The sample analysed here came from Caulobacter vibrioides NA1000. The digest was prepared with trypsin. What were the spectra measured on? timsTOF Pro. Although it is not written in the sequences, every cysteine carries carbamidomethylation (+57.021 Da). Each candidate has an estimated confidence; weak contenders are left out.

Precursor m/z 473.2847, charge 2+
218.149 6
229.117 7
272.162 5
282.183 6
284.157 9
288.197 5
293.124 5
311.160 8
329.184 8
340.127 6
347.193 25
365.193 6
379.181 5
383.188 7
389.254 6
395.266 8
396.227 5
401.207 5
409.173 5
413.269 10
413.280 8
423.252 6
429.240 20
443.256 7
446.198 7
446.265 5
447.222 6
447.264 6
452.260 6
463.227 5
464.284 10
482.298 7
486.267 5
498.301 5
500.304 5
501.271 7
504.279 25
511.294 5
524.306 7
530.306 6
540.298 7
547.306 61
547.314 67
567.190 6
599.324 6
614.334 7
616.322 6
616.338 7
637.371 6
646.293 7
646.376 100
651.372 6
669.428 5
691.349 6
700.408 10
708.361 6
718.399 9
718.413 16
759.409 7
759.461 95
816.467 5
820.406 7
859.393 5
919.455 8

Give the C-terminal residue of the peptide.
K, that is, lysine.

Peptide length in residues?
It contains 9 residues.

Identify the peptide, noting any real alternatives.
SVLVTVEAK 99%

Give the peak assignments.
* 218.149 = y2
* 229.117 = VE internal
* 282.183 = b3-H2O
* 329.184 = y3-H2O
* 347.193 = y3
* 429.240 = y4-NH3
* 446.265 = y4
* 464.284 = precursor-H2O^2+
* 482.298 = b5-H2O
* 500.304 = b5
* 547.306 = y5
* 646.376 = y6
* 759.461 = y7

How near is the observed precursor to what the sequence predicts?
Taking 473.2844 as the calculated m/z, the error equals +0.6 ppm.

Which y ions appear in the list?
y2, y3, y4, y5, y6 and y7.

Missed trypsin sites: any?
No missed sites.

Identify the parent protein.
PiuB-related membrane protein (CCNA_03616, A0A0H3CDU1), residues 98 to 106.